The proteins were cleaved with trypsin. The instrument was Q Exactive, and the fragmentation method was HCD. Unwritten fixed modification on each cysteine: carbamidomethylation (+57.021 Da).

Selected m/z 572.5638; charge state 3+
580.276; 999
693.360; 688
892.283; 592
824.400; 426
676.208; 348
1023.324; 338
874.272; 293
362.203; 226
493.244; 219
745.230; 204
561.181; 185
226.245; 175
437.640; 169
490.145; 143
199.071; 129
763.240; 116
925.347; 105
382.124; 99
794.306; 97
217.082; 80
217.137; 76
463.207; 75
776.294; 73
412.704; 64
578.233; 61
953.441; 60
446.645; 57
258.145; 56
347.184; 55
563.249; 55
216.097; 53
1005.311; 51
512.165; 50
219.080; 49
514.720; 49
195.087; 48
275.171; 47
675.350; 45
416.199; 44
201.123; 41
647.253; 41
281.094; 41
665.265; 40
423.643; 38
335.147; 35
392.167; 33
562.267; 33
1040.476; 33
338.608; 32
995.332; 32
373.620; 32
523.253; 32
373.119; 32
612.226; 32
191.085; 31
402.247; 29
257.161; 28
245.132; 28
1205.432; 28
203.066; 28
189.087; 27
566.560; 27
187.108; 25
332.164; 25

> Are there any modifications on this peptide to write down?
Yes. Modification(s): phosphorylation on S3.

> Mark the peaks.
y2 +QK 275.171, y3 +S 362.203, y4 +M 493.244, y5 +S 580.276, y6 +L 693.360, y6²⁺ 347.184, y7 +M 824.400, y7²⁺ 412.704, y8 +E 953.441, y9 +S 1040.476, b2 +HG 195.087, b5 +S[+79.9663]AG 490.145, b6 +A 561.181, b6²⁺ 281.094, b7 +D 676.208, b7²⁺ 338.608, b8 +S 763.240, b8²⁺ 382.124, b9 +E 892.283, b9²⁺ 446.645, b10 +M 1023.324, b10²⁺ 512.165, b12²⁺ +LS 612.226, y2-H2O 257.161, y2-NH3 258.145, y5-H2O 562.267, y5-NH3 563.249, y6-H2O 675.350, b4-H3PO4 335.147, b5-H3PO4 392.167, b6-H3PO4 463.207, b7-H3PO4 578.233, b8-H3PO4 665.265, b8-H2O 745.230, b8-H2O²⁺ 373.119, b9-H3PO4 794.306, b9-H2O 874.272, b9-H2O²⁺ 437.640, b10-H3PO4 925.347, b10-H2O 1005.311, b12-H2O 1205.432, a10 995.332, prec-H2O³⁺ 566.560, internal-SE-CO 189.087, internal-SM-CO 191.085, internal-SE-H2O 199.071, internal-LS 201.123, internal-DS 203.066, internal-SQ 216.097, internal-SE 217.082, internal-ML-CO 217.137, internal-SM 219.080, internal-ML 245.132, internal-MLS 332.164

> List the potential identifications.
HGS[+79.9663]AGADSEMLSMSQK
Conf.: very high

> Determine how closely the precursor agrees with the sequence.
By calculation the m/z is 572.5637, which means an error of +0.2 ppm.

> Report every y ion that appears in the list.
y2, y3, y4, y5, y6, y7, y8 and y9.

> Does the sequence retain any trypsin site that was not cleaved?
Zero.